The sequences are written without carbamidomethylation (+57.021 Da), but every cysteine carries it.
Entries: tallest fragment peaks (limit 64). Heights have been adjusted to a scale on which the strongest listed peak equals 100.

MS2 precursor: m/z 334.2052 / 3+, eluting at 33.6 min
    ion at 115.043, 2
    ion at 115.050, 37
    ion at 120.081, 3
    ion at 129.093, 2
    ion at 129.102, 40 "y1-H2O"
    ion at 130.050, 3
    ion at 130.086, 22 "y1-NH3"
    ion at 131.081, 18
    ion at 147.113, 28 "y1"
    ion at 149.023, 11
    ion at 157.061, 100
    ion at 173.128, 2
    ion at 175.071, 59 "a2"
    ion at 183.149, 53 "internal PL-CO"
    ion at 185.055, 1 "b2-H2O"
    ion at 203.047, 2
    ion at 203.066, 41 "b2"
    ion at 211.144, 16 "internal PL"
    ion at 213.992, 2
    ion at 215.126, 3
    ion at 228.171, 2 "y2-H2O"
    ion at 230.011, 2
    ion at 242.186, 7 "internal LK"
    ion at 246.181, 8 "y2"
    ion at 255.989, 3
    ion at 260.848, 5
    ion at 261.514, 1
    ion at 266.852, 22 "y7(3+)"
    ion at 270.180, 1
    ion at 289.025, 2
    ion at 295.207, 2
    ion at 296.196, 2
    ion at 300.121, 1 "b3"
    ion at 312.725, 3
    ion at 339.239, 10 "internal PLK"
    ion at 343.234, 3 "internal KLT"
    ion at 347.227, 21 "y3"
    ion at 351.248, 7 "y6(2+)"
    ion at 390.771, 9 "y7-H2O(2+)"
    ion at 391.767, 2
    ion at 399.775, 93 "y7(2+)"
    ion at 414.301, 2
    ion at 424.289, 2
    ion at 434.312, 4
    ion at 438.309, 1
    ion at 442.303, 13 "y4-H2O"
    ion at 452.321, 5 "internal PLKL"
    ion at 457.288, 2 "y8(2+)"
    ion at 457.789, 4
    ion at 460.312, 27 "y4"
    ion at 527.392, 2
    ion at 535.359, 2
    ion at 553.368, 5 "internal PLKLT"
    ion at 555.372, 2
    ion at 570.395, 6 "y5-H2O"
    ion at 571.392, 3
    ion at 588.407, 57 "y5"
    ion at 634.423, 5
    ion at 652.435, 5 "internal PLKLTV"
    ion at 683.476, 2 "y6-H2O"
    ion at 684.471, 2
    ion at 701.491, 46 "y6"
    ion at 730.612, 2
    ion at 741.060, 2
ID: SDPLKLTVK
Reliability: 0.99
Mods: none | Molecular formula: C45H81N11O14 | Calculated mass: 999.5964 Da | Mass error: -2.7 ppm | Intensity explained: 72% | Backbone bonds with an ion: 8 of 8 | Protein match: Cell adhesion molecule CEACAM21 (CEACAM21, Q3KPI0) | Location: 225-233 | Measured neutral mass: 999.594 Da | Stretches of unproven order: none

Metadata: The sample material stems from Homo sapiens. Digestion was done with trypsin. Fragmentation was carried out by HCD.